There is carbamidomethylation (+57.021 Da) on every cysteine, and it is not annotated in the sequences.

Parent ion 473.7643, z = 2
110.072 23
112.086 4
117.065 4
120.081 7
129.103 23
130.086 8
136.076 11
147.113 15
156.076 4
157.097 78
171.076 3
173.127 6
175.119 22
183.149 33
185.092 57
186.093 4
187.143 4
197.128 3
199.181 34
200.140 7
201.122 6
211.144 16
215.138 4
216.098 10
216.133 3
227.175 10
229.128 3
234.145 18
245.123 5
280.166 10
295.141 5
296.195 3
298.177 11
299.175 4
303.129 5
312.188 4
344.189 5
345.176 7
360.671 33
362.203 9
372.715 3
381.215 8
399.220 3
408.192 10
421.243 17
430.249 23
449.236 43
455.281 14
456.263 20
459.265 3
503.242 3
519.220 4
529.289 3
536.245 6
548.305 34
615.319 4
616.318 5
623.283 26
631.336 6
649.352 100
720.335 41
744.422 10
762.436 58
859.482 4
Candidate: SPLTGTDKK, 98%
Modified residues: none; Chemical formula: C40H71N11O15; Precursor mass error: +1.0 ppm; Share of listed intensity explained: 56%; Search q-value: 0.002; Neutral mass: 945.514 Da
Fragment assignments:
129.103	y1-H2O
130.086	y1-NH3
147.113	y1
157.097	a2
183.149	int(PL-CO)
185.092	b2
186.093	b2 iso1
187.143	int(LT-CO)
197.128	int(LT-H2O)
211.144	int(PL)
215.138	int(LT)
280.166	b3-H2O
298.177	b3
345.176	int(TDK)
372.715	y7-H2O^2+
381.215	b4-H2O
399.220	b4
421.243	y8-H2O^2+
430.249	y8^2+
548.305	y5
631.336	y6-H2O
649.352	y6
744.422	y7-H2O
762.436	y7
859.482	y8

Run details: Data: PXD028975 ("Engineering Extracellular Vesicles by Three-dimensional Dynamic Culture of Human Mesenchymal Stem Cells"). Sample source (organism): Homo sapiens. Sample conditions: strain: primary bone marrow mesenchymal stem cells; material: extracellular vesicles from conditioned medium; treatment: 3D dynamic aggregate culture; medium: alpha-MEM with 10% EV-depleted fetal bovine serum; extract: PEG precipitation, S-trap digest, high pH reversed-phase fractionation. The digestion used trypsin. Instrument: Q Exactive HF.